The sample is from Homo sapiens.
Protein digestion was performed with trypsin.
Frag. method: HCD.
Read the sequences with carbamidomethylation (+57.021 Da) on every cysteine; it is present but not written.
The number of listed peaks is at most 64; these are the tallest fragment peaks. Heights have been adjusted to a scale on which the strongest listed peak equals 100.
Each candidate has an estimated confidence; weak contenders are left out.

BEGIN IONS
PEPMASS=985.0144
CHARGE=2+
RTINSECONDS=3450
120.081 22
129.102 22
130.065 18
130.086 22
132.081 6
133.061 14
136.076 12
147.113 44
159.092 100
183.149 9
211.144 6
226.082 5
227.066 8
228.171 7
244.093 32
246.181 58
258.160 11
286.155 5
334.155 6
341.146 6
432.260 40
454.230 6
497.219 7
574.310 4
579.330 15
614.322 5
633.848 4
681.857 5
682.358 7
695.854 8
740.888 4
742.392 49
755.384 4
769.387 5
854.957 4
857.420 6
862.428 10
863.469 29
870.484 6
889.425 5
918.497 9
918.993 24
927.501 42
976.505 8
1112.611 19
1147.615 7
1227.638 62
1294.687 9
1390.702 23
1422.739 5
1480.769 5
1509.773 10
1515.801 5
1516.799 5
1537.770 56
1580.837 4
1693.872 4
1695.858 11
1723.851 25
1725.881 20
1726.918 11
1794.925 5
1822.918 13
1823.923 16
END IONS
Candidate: DQPIFLRLEDYFWVK
Assignment confidence: near certain
Modified residues: none; Calculated monoisotopic mass: 1968.0145 Da; Precursor mass error: -0.1 ppm; Cleavages seen: 11 of 14; Source protein: CMP-N-acetylneuraminate-beta-galactosamide-alpha-2,3-sialyltransferase 4 (ST3GAL4, Q11206); Protein positions: 65-79; Protein's organism: Homo sapiens; Order taken from the database: F5-R7, L8-E9
Peak identities: 147.11 y1 | 246.18 y2 | 432.26 y3 | 579.33 y4 | 742.39 y5 | 857.42 y6 | 1515.80 y11 | 863.47 y13^2 | 927.50 y14^2 | 244.09 b2 | 341.15 b3 | 454.23 b4 | 870.48 b7 | 1112.61 b9 | 1227.64 b10 | 614.32 b10^2 | 1390.70 b11 | 695.85 b11^2 | 1537.77 b12 | 769.39 b12^2 | 1723.85 b13 | 862.43 b13^2 | 1822.92 b14 | 129.10 y1-H2O | 130.09 y1-NH3 | 228.17 y2-H2O | 854.96 y13-NH3^2 | 918.50 y14-H2O^2 | 918.99 y14-NH3^2 | 226.08 b2-H2O | 227.07 b2-NH3 | 1509.77 a12 | 1695.86 a13 | 1794.93 a14 | 976.51 p-NH3^2 | 183.15 int(PI-CO) | 211.14 int(PI) | 258.16 int(WV-CO) | 286.16 int(WV) | 334.16 int(FW) | 497.22 int(YFW) | 120.08 imm F | 136.08 imm Y | 159.09 imm W | 1516.80 y11 13C | 1823.92 b14 13C